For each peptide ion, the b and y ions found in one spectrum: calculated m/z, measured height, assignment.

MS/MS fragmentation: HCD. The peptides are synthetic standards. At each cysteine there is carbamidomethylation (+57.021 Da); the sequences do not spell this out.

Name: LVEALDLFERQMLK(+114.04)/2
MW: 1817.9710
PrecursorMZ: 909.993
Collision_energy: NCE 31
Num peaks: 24
213.160 44 b2
261.156 100 y1
342.202 32 b3
374.240 46 y2
413.239 46 b4
505.280 14 y3
526.324 12 b5
641.350 24 b6
657.856 10 b11 2+
754.435 10 b7
789.440 40 y5
803.917 16 y12 2+
853.451 30 y13 2+
918.483 55 y6
1065.551 80 y7
1178.635 53 y8
1186.647 11 b10
1293.662 84 y9
1314.705 17 b11
1406.746 35 y10
1445.746 31 b12
1477.783 16 y11
1558.830 46 b13
1606.826 23 y12

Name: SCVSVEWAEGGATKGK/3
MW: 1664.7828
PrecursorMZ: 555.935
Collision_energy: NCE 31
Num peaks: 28
147.113 6 y1
204.134 18 y2
248.070 100 b2
309.682 13 y7 2+
332.229 10 y3
347.138 16 b3
374.203 8 y8 2+
409.722 9 y9 2+
433.277 12 y4
434.170 5 b4
502.762 16 y10 2+
504.314 9 y5
533.239 3 b5
561.336 21 y6
567.283 25 y11 2+
616.817 19 y12 2+
618.357 92 y7
660.333 78 y13 2+
662.281 15 b6
709.867 85 y14 2+
747.400 74 y8
789.883 7 y15 2+
818.437 77 y9
848.361 3 b7
919.398 3 b8
1004.516 49 y10
1133.559 20 y11
1232.627 2 y12

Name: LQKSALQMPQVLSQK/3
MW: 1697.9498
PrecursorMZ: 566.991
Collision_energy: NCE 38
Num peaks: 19
147.113 20 y1
242.150 35 b2
275.171 9 y2
321.203 4 b6 2+
362.203 46 y3
385.232 5 b7 2+
400.237 40 y7 2+
457.277 10 b4
465.758 1 y8 2+
475.287 45 y4
528.314 29 b5
574.356 42 y5
641.398 13 b6
702.414 20 y6
729.411 1 y13 2+
769.457 17 b7
799.467 100 y7
900.497 5 b8
930.508 12 y8

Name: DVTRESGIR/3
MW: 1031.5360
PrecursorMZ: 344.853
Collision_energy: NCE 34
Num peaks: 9
175.119 43 y1
215.103 2 b2
288.203 5 y2
345.224 22 y3
359.204 11 y6 2+
409.728 100 y7 2+
432.257 11 y4
459.262 5 y8 2+
561.299 14 y5

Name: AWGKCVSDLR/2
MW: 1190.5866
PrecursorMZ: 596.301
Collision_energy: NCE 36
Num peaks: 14
175.119 14 y1
258.124 13 b2
288.203 100 y2
439.232 5 y7 2+
467.742 7 y8 2+
490.262 12 y4
560.782 6 y9 2+
589.330 17 y5
603.271 4 b5
702.339 1 b6
749.361 59 y6
877.456 11 y7
904.398 1 b8
934.477 66 y8

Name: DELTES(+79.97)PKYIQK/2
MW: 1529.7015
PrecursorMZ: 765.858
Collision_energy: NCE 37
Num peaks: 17
147.113 28 y1
245.077 100 b2
275.171 14 y2
358.161 14 b3
388.255 10 y3
459.209 6 b4
551.319 14 y4
587.281 6 y9 2+
643.823 2 y10 2+
679.414 4 y5
708.345 2 y11 2+
776.466 29 y6
943.465 2 y7
1143.461 5 b9
1173.555 4 y9
1256.545 3 b10
1286.639 2 y10

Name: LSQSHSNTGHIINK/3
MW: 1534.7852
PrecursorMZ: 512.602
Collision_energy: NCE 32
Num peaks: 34
147.113 16 y1
201.123 21 b2
261.156 48 y2
312.695 11 y5 2+
329.182 1 b3
341.206 5 y6 2+
374.240 34 y3
391.730 2 y7 2+
428.201 1 b8 2+
448.751 2 y8 2+
487.324 23 y4
492.267 11 y9 2+
525.242 48 b10 2+
553.273 3 b5
560.797 33 y10 2+
581.784 20 b11 2+
604.313 48 y11 2+
624.383 10 y5
638.326 4 b12 2+
640.305 2 b6
668.342 17 y12 2+
681.404 10 y6
695.347 5 b13 2+
711.858 100 y13 2+
754.348 2 b7
782.452 7 y7
855.396 2 b8
896.495 8 y8
912.417 8 b9
983.527 20 y9
1049.476 10 b10
1120.586 3 y10
1162.560 6 b11
1207.618 4 y11

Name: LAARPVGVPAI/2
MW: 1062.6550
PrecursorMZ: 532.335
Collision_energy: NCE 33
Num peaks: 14
132.102 7 y1
185.128 2 b2
203.139 5 y2
300.192 64 y3
382.742 6 b8 2+
412.267 4 b4
431.269 6 b9 2+
466.787 2 b10 2+
608.388 2 b6
665.409 11 b7
764.478 100 b8
879.541 3 y9
932.568 11 b10
950.578 2 y10

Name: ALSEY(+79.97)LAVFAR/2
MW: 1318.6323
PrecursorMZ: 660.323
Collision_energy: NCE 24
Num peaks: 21
175.119 5 y1
185.128 14 b2
246.156 8 y2
272.160 6 b3
393.224 34 y3
401.203 3 b4
492.293 15 y4
524.747 7 y8 2+
563.330 17 y5
568.263 100 y9 2+
624.805 6 y10 2+
644.233 8 b5
676.414 13 y6
757.317 4 b6
828.354 7 b7
919.444 20 y7
927.422 6 b8
1048.486 10 y8
1074.491 3 b9
1135.518 35 y9
1145.528 2 b10